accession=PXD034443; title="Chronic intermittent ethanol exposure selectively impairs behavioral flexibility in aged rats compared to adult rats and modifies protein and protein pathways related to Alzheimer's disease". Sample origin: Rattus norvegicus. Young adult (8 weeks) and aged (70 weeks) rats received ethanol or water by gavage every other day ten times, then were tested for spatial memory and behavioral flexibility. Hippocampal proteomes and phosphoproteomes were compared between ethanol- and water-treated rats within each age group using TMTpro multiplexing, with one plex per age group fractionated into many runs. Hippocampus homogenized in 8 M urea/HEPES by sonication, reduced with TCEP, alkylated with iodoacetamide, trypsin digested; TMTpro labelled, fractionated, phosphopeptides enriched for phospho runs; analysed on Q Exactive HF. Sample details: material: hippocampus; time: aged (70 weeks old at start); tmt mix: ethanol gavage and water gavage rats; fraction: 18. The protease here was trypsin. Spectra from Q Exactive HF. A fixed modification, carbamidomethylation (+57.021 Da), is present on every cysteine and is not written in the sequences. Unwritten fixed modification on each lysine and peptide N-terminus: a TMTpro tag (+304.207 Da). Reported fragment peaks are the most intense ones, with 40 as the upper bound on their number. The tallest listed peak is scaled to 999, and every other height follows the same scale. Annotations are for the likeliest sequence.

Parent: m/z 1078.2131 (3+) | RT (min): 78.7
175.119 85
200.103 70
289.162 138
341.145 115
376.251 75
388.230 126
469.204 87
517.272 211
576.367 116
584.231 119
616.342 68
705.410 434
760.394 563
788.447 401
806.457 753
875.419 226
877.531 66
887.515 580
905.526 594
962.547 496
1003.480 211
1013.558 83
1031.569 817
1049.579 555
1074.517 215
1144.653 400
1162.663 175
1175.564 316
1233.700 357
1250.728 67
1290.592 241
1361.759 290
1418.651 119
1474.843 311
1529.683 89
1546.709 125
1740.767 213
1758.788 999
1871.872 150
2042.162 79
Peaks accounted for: y1 +R = 175.12 | y2 +N = 289.16 | y3 +V = 388.23 | y4 +E = 517.27 | y5 +V = 616.34 | y7 +GS = 760.39 | y8 +D = 875.42 | y9 +Q = 1003.48 | y10 +A = 1074.52 | y11 +T = 1175.56 | y12 +D = 1290.59 | y13 +Q = 1418.65 | y14 +Q = 1546.71 | y16 +PD = 1758.79 | y17 +L = 1871.87 | b1 +A = 376.25 | b3 +SL = 576.37 | b4 +E = 705.41 | b5 +T = 806.46 | b6 +V = 905.53 | b7 +G = 962.55 | b8 +S = 1049.58 | b9 +L = 1162.66 | b10 +A = 1233.70 | b11 +Q = 1361.76 | b12 +L = 1474.84 | y14-NH3 = 1529.68 | y16-H2O = 1740.77 | b5-H2O = 788.45 | b6-H2O = 887.52 | b8-H2O = 1031.57 | b9-H2O = 1144.65 | a6 = 877.53 | int(AQ) = 200.10 | int(PDQ) = 341.15 | int(PDQQ) = 469.20 | int(PDQQD) = 584.23
Hits: {"ASLETVGSLAQLPDQQDTAQDGSVEVNR": "99%"}
PTMs: only the fixed ones
Molecular formula: C128[13C]7H223N37[15N]2O52
Error: -0.2 ppm
Source protein: Golgin A3 (Golga3, D3ZLD5)
Location: 26-53
Species: Rattus norvegicus
Precursor neutral mass: 3231.617 Da
Order not shown by the fragments: S2-L3, P13-D14, G22-S23